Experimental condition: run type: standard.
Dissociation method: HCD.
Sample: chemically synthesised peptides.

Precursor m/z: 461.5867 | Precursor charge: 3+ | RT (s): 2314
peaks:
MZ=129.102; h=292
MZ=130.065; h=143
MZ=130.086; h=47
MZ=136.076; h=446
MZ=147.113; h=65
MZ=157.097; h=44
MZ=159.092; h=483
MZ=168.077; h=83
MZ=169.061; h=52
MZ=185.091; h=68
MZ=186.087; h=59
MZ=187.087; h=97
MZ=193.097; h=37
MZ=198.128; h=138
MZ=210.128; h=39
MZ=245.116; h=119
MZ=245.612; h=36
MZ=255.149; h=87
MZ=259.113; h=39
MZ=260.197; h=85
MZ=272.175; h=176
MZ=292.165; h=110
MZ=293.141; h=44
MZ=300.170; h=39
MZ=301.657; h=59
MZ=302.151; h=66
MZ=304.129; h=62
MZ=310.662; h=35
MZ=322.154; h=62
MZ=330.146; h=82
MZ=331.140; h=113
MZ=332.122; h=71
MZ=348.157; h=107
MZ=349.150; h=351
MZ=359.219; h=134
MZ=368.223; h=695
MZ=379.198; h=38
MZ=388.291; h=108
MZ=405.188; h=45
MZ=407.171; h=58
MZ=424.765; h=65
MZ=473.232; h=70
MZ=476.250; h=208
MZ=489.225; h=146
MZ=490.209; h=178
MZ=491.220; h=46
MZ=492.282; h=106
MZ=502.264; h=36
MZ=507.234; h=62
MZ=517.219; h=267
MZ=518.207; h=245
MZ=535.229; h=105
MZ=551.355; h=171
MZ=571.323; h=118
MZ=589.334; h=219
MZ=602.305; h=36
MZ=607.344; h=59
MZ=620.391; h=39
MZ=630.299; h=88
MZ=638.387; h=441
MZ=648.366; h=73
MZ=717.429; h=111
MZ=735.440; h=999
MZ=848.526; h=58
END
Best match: QGYWLPSYKLK
Est. probability: 0.99
PTMs: none; Calculated mass: 1381.7394 Da
Peak identities:
ion	m/z
y1-H2O	129.102
y1-NH3	130.086
imm. Y	136.076
y1	147.113
PS-CO internal	157.097
imm. W	159.092
b2-H2O	168.077
b2-NH3	169.061
PS internal	185.091
b2	186.087
y2	260.197
WL-CO internal	272.175
YK internal	292.165
WL internal	300.170
PSY-H2O internal	330.146
b3-H2O	331.140
b3-NH3	332.122
PSY internal	348.157
b3	349.150
y6-H2O++	359.219
y6++	368.223
SYK internal	379.198
y3	388.291
GYW internal	407.171
y7++	424.765
PSYK internal	476.250
SYKL internal	492.282
a4	507.234
b4-H2O	517.219
b4-NH3	518.207
b4	535.229
y4	551.355
PSYKL internal	589.334
b5-H2O	630.299
y5	638.387
y6-H2O	717.429
y6	735.440
y7	848.526